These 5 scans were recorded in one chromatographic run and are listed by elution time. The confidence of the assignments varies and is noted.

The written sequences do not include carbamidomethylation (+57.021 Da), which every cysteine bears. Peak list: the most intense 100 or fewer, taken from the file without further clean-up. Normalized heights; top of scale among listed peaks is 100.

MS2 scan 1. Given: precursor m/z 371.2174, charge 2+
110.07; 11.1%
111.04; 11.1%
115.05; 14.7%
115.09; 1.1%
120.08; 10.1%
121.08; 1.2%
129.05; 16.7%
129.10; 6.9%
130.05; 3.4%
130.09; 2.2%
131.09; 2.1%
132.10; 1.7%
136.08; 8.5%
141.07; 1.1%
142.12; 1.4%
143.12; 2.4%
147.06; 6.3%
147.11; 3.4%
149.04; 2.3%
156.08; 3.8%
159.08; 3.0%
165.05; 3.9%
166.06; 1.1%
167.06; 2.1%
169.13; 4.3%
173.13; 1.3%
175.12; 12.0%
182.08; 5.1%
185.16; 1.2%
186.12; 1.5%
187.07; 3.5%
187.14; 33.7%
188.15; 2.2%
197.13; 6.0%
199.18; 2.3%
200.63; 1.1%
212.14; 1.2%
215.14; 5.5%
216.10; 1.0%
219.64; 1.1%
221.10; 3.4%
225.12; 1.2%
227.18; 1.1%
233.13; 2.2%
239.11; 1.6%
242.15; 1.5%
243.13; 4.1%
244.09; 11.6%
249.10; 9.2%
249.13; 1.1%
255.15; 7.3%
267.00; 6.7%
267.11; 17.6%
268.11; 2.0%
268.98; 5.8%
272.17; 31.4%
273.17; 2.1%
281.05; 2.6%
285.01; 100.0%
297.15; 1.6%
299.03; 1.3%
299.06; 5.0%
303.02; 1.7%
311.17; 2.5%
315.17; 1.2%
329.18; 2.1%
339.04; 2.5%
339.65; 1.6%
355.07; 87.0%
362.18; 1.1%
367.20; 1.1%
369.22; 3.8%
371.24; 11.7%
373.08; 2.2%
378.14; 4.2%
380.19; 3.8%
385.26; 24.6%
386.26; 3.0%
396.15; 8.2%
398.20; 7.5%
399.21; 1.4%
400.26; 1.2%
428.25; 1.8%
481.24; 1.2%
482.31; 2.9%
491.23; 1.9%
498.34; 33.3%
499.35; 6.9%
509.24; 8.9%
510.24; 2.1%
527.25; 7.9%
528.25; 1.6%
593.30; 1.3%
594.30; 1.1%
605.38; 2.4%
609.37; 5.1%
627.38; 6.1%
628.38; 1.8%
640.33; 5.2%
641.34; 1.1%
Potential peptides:
1) GGEIIPR - 95%
Interpreted peaks: 115.05 is b2; 175.12 is y1; 216.10 is a3; 244.09 is b3; 255.15 is y2-NH3; 272.17 is y2; 273.17 is y2 iso1; 385.26 is y3; 386.26 is y3 iso1; 498.34 is y4; 499.35 is y4 iso1; 609.37 is y5-H2O; 627.38 is y5; 628.38 is y5 iso1

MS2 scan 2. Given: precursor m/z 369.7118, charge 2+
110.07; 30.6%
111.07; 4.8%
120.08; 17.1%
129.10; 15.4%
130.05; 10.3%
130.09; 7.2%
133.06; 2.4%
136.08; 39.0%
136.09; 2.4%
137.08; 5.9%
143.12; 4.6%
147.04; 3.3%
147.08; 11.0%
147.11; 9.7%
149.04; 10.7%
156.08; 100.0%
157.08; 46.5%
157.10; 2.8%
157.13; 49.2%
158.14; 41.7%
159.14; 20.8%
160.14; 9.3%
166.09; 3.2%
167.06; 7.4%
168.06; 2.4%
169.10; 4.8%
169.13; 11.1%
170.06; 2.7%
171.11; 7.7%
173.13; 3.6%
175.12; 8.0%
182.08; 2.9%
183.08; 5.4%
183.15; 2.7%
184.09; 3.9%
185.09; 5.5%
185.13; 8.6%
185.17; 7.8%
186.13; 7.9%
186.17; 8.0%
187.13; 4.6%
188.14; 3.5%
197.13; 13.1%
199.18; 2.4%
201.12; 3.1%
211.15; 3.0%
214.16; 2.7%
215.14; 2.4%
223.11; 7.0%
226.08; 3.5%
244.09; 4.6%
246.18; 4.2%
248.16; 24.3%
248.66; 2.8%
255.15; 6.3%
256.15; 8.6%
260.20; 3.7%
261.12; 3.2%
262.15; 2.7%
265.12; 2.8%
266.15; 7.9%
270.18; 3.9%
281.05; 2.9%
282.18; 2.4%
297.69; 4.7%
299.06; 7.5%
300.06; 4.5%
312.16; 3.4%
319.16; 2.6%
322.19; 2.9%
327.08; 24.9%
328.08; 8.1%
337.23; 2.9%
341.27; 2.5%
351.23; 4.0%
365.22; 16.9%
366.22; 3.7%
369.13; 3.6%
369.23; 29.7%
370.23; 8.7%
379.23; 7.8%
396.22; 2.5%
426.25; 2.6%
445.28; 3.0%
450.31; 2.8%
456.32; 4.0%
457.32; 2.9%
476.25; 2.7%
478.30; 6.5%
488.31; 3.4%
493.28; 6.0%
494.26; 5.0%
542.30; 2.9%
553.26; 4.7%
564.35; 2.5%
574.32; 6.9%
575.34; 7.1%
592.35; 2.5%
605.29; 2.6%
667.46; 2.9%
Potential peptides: unassigned

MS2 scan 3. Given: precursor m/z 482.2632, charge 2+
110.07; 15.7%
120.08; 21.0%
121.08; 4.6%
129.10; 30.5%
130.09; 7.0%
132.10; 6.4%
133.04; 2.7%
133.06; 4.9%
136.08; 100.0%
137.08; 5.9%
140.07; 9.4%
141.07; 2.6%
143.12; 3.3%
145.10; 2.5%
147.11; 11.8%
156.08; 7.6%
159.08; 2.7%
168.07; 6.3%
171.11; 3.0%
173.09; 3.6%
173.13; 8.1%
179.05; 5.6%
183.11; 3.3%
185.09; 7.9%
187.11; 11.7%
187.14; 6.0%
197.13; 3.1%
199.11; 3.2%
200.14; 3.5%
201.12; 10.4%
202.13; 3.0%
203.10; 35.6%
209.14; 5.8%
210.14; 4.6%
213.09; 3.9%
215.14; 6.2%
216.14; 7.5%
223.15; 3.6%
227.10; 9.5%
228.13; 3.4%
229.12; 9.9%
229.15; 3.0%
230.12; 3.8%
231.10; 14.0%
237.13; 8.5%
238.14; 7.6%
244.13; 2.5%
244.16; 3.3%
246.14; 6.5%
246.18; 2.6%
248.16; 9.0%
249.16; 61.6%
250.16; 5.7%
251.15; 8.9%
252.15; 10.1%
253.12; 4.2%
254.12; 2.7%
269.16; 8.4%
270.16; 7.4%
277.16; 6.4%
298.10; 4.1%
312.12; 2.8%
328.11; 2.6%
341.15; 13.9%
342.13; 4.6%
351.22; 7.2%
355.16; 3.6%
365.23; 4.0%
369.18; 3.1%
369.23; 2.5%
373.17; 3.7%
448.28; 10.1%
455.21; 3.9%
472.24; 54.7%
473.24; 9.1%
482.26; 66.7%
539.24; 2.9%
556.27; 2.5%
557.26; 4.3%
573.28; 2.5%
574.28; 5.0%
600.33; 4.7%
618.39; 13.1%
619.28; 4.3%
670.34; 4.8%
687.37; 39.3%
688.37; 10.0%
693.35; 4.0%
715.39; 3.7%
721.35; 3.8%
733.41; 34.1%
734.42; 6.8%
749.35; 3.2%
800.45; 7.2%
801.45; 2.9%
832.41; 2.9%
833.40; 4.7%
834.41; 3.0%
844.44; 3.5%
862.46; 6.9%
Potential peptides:
1) YISKPENL - 99%
Interpreted peaks: 132.10 is y1; 136.08 is immonium Y; 137.08 is immonium Y iso1; 228.13 is y2-H2O; 229.12 is y2-NH3; 230.12 is y2-NH3 iso1; 246.14 is y2; 249.16 is a2; 250.16 is a2 iso1; 277.16 is b2; 341.15 is internal-PEN; 455.21 is y4-NH3; 472.24 is y4; 473.24 is y4 iso1; 600.33 is y5; 670.34 is y6-NH3; 687.37 is y6; 688.37 is y6 iso1; 800.45 is y7

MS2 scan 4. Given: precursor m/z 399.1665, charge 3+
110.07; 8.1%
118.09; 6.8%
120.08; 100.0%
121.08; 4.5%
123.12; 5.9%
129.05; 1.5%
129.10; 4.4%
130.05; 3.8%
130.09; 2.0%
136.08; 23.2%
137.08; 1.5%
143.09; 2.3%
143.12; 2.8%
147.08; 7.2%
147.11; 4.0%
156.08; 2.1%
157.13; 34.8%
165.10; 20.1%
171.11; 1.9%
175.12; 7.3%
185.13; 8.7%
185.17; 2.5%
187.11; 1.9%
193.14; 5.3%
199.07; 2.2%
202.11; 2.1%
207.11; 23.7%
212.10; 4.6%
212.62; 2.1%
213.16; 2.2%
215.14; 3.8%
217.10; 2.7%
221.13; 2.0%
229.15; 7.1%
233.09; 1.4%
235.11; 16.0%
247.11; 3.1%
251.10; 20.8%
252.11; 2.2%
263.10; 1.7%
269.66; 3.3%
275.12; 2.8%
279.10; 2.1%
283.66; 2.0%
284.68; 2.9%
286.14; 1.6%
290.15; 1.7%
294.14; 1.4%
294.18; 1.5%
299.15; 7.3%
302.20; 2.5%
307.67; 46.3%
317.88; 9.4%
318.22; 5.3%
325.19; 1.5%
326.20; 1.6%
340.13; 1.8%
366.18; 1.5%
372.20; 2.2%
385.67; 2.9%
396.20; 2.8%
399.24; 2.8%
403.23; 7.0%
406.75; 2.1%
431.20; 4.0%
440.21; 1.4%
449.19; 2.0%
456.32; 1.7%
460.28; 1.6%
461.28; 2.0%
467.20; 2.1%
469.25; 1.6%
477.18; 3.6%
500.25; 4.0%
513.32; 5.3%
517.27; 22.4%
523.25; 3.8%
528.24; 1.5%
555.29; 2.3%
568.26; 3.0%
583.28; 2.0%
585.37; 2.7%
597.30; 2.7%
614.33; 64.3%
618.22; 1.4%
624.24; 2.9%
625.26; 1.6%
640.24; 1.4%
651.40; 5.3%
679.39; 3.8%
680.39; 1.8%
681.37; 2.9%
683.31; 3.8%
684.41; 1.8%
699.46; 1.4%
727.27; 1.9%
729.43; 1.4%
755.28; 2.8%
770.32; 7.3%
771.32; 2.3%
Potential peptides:
1) FDYSDHHFQ - 75%
Interpreted peaks: 110.07 is immonium H; 120.08 is immonium F; 121.08 is immonium F iso1; 130.05 is y1-NH3; 136.08 is immonium Y; 137.08 is immonium Y iso1; 147.08 is y1; 235.11 is a2; 263.10 is b2; 294.14 is y2; 340.13 is internal-SDH; 385.67 is y6++; 431.20 is y3; 467.20 is y7++; 477.18 is internal-SDHH; 568.26 is y4; 770.32 is y6; 771.32 is y6 iso1

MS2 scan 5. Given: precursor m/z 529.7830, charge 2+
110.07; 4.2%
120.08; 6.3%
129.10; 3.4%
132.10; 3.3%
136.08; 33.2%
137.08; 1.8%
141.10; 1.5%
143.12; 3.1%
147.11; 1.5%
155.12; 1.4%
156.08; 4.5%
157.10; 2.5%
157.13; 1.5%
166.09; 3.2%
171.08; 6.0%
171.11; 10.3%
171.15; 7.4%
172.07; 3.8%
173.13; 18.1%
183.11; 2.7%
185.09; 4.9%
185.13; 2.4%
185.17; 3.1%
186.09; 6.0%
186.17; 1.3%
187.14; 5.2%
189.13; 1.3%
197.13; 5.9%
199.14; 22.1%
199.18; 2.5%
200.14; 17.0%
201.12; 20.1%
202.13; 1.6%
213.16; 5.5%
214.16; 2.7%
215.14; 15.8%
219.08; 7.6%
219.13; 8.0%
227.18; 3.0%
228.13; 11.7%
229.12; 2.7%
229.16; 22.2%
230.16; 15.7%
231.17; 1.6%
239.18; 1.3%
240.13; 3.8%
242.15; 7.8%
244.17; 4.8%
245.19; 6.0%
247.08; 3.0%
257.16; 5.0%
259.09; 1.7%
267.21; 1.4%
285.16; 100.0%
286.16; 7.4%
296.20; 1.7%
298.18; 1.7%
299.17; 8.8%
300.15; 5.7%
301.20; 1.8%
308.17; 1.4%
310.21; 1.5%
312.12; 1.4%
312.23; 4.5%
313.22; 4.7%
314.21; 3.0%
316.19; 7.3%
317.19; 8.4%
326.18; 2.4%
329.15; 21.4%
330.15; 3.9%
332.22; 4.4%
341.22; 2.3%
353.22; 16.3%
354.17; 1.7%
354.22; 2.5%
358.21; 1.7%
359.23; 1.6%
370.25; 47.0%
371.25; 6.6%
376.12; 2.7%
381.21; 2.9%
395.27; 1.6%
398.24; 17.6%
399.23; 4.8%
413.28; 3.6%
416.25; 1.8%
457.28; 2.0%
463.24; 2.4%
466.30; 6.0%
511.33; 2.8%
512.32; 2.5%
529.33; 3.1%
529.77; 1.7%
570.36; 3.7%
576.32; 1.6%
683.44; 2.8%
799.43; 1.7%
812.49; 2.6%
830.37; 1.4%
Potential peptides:
1) DMEIIVNPK - 90%
Interpreted peaks: 129.10 is y1-H2O; 147.11 is y1; 219.08 is a2; 244.17 is y2; 247.08 is b2; 358.21 is y3; 376.12 is b3; 457.28 is y4; 570.36 is y5; 683.44 is y6; 812.49 is y7

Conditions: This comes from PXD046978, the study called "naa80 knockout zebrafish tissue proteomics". Biological source: Danio rerio. Zebrafish carrying CRISPR knockout alleles of naa80, the actin N-terminal acetyltransferase, were used to test whether Naa80 acetylates actins in vivo. Skeletal muscle, heart and gut from wild-type, heterozygous and homozygous (two allele) adult fish were analysed by shotgun proteomics to read actin N-terminal acetylation status. Conditions of this sample: material: gut; genotype: wild type. Protease used: trypsin. Spectra were acquired by HCD fragmentation; the instrument was Orbitrap Exploris 480.